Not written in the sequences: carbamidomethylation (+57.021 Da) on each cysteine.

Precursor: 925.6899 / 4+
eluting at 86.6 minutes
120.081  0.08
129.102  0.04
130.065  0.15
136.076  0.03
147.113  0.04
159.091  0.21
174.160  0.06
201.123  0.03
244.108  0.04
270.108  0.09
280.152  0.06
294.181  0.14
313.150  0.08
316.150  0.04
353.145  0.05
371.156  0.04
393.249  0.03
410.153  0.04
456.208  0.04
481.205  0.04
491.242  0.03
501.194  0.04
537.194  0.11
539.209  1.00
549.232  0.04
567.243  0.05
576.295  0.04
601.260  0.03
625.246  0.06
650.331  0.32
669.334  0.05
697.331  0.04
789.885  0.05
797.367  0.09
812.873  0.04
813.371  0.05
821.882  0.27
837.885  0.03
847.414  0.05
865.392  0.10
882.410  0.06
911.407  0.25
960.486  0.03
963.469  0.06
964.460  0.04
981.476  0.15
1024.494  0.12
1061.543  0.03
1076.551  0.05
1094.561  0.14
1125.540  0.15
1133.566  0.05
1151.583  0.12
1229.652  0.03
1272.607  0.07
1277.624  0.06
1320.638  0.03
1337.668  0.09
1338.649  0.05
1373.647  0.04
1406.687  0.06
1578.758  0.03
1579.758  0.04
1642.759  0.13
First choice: GPGTPTWNAVLGWSLDGTSASPGDTFTLNM(+15.99)PCVFK picked at isotope +2 (confidence 0.99)
Formula: C165H245N41O52S2
Calculated monoisotopic mass: 3696.7229 Da
Share of listed intensity explained: 65%
Bond coverage: 19 of 34
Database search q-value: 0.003
From protein: Agglutinin-like protein 3 (ALS3, Q59L12)
Protein positions: 42-76
Species: Candida albicans
Precursor neutral mass: 3698.730 Da (M+2 peak)
Fragment ions:
| m/z | ion |
|---|---|
| 120.081 | immonium F |
| 129.102 | y1-H2O |
| 147.113 | y1 |
| 159.091 | immonium W |
| 201.123 | internal SL |
| 244.108 | internal GW |
| 270.108 | internal PGD |
| 294.181 | y2 |
| 313.150 | b4 |
| 316.150 | internal SLD |
| 371.156 | internal PGDT |
| 393.249 | y3 |
| 456.208 | y7++ |
| 650.331 | y5 |
| 669.334 | a7 |
| 697.331 | b7 |
| 789.885 | y14-CH4SO++ |
| 797.367 | y6 |
| 812.873 | y14-H2O++ |
| 813.371 | y14-NH3++ |
| 821.882 | y14++ |
| 847.414 | y7-CH4SO |
| 865.392 | y15++ |
| 882.410 | b9 |
| 911.407 | y7 |
| 963.469 | b10-H2O |
| 964.460 | b10-NH3 |
| 981.476 | b10 |
| 1024.494 | y8 |
| 1061.543 | y9-CH4SO |
| 1076.551 | b11-H2O |
| 1094.561 | b11 |
| 1125.540 | y9 |
| 1133.566 | b12-H2O |
| 1151.583 | b12 |
| 1272.607 | y10 |
| 1320.638 | b13-NH3 |
| 1337.668 | b13 |
| 1373.647 | y11 |
| 1406.687 | b14-H2O |
| 1578.758 | y14-CH4SO |
| 1579.758 | y14-CH4SO 13C |
| 1642.759 | y14 |

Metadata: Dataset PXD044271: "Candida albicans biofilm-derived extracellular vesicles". The origin of the sample is Candida albicans. Experimental condition: strain: SC5314; material: biofilm-derived extracellular vesicles; medium: RPMI 1640 with HEPES; time: 48 h biofilm growth. Digested with trypsin. Instrument for these spectra: Q Exactive HF.